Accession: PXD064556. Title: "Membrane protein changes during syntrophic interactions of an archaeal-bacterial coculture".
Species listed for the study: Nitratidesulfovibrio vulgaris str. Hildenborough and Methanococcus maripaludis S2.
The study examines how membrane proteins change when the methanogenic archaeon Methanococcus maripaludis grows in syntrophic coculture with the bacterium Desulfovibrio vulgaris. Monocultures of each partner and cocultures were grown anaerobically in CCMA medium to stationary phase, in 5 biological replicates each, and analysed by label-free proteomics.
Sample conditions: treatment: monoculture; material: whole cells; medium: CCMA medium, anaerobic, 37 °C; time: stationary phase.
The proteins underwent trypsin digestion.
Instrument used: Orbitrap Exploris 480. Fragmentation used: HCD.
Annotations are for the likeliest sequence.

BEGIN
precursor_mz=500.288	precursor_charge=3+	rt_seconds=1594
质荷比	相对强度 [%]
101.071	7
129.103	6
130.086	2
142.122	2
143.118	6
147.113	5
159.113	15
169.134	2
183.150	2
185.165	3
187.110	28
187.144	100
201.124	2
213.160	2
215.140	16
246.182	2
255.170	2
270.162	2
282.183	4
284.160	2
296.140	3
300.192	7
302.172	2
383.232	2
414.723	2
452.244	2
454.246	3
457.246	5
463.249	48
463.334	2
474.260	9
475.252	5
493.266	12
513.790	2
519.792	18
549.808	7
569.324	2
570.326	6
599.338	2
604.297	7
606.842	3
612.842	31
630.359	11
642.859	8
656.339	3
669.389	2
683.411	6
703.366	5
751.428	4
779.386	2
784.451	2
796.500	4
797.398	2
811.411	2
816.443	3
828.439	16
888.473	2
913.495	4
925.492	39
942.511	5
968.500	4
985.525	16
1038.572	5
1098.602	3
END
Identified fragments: 147.113 y1, 246.182 y2, 475.252 y5, 604.297 y6, 703.366 y7, 816.443 y8, 457.246 b4, 570.326 b5, 683.411 b6, 796.500 b7, 129.103 y1-H2O, 130.086 y1-NH3
First choice: NKVDILLVEGGDVK - 90%
Modifications: none
Molecular formula: C66H115N17O22
Bond coverage: 8 of 13
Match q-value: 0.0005
Protein's organism: Methanococcus maripaludis
Precursor neutral mass: 1497.842 Da
Order taken from the database: N1-D4, G10-D12